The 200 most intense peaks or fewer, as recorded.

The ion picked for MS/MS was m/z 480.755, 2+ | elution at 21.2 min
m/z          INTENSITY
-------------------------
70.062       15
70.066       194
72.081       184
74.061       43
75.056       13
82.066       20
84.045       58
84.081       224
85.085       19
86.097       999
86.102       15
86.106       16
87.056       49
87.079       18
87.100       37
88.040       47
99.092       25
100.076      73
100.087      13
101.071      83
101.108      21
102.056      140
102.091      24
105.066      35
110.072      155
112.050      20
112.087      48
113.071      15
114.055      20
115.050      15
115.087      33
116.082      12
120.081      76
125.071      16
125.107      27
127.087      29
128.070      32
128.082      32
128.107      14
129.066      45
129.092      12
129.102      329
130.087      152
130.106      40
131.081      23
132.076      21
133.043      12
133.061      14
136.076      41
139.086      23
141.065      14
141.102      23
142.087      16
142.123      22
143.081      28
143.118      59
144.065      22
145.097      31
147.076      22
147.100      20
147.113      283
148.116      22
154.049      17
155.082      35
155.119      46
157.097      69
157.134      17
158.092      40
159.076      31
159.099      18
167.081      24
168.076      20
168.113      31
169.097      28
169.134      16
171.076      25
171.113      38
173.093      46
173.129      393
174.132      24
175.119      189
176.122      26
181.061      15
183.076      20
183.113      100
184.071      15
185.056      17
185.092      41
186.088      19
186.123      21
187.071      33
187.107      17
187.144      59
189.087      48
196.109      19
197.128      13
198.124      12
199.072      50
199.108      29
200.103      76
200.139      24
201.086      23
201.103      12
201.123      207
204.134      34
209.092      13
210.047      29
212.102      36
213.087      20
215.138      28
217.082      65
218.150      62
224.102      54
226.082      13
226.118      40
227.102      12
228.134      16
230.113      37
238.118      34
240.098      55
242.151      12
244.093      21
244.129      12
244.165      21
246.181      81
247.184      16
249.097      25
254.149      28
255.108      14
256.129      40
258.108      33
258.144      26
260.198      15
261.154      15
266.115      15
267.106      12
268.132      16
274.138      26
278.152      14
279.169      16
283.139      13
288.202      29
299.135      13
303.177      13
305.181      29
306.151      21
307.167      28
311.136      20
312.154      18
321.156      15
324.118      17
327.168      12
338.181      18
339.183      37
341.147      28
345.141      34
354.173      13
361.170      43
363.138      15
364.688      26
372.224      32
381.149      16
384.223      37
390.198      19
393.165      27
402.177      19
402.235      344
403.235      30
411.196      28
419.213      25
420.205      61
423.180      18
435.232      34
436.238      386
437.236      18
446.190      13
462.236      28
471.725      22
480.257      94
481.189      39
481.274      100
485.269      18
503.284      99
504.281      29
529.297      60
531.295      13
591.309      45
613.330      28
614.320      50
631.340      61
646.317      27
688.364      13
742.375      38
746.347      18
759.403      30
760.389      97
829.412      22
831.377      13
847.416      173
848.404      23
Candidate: LSEQTPSAK [high, 99%]
PTMs: none
Elemental formula: C40H69N11O16
Calculated monoisotopic mass: 959.4924 Da
Intensity explained: 53%
Backbone bonds with an ion: 8 of 8
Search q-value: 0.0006
From protein: Protein cab-1 (cab-1, Q93249)
Location: 221-229
Neutral mass: 959.495 Da
What each peak is: 70.066 is P immonium, 74.061 is T immonium, 84.045 is E-H2O immonium, 84.081 is K-NH3 immonium, 85.085 is K-NH3 immonium M+1, 86.097 is L/I immonium, 101.071 is Q immonium, 101.108 is K immonium, 102.056 is E immonium, 129.102 is y1-H2O+, 130.087 is y1-NH3+, 130.106 is y1-H2O+ M+1, 131.081 is int(SA-CO), 141.065 is int(SA-H2O), 147.113 is y1+, 148.116 is y1+ M+1, 157.097 is int(PS-CO), 159.076 is int(SA), 167.081 is int(PS-H2O), 171.113 is int(TP-CO), 173.129 is a2+, 174.132 is a2+ M+1, 183.113 is b2-H2O+, 185.092 is int(PS), 189.087 is int(SE-CO), 199.072 is int(SE-H2O), 199.108 is int(TP), 200.139 is y2-H2O+, 201.123 is b2+, 212.102 is int(QT-H2O), 217.082 is int(SE), 218.150 is y2+, 230.113 is int(QT), 238.118 is int(PSA-H2O), 240.098 is int(EQ-H2O), 256.129 is int(PSA), 258.108 is int(EQ), 305.181 is y3+, 307.167 is y6-H2O++, 312.154 is b3-H2O+, 327.168 is int(QTP), 345.141 is int(SEQ), 384.223 is y4-H2O+, 402.235 is y4+, 403.235 is y4+ M+1, 446.190 is int(SEQT), 485.269 is y5-H2O+, 503.284 is y5+, 613.330 is y6-H2O+, 614.320 is y6-NH3+, 631.340 is y6+, 742.375 is y7-H2O+, 760.389 is y7+, 829.412 is y8-H2O+, 847.416 is y8+

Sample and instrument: The study's record names Caenorhabditis elegans and Homo sapiens. Digested with trypsin. These are HCD spectra acquired on Q Exactive HF.